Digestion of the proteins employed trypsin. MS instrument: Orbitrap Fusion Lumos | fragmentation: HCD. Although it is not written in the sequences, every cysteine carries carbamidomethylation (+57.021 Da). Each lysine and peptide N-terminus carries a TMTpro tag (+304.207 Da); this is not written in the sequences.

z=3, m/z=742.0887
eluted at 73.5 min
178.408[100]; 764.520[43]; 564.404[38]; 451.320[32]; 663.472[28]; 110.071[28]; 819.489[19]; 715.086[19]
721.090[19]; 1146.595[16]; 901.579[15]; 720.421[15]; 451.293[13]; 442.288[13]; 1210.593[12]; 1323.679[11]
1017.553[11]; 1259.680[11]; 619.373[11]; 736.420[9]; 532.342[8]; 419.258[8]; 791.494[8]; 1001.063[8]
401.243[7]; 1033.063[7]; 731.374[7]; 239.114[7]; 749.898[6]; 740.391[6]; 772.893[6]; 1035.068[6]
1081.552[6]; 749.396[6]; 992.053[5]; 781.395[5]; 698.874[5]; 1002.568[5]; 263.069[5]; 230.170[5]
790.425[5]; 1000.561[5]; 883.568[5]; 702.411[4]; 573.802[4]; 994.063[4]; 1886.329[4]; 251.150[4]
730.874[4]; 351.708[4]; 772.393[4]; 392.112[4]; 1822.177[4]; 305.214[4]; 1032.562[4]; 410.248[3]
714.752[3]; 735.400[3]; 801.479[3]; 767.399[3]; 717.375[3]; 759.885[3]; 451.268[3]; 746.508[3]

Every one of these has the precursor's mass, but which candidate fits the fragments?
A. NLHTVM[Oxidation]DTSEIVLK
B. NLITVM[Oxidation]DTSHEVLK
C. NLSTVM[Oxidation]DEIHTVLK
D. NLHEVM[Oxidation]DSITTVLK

C - NLSTVM[Oxidation]DEIHTVLK.

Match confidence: 0.99
Fragment matches: y1 +K (451.320) | y2 +L (564.404) | y3 +V (663.472) | y4 +T (764.520) | y5 +H (901.579) | y5^2 (451.293) | b1 +N (419.258) | b2 +L (532.342) | b3 +S (619.373) | b4 +T (720.421) | b5 +V (819.489) | b7 +M[Oxidation]D (1081.552) | b8 +E (1210.593) | b9 +I (1323.679) | b10^2 +H (730.874) | b11^2 +T (781.395) | y4-H2O (746.508) | y5-H2O (883.568) | y5-H2O^2 (442.288) | b4-H2O (702.411) | b5-H2O (801.479) | b7-CH4SO (1017.553) | b8-CH4SO (1146.595) | b9-CH4SO (1259.680) | b11-H2O^2 (772.393) | a5 (791.494) | p-NH3^3 (736.420) | internal-HT (239.114) | internal-IH (251.150) | internal-M[Oxidation]D (263.069) | internal-M[Oxidation]DE (392.112) | internal-IHTV (451.268) | imm. H (110.071) | tag ion (305.214) | b10^2 iso1 (731.374) | b11-H2O^2 iso1 (772.893)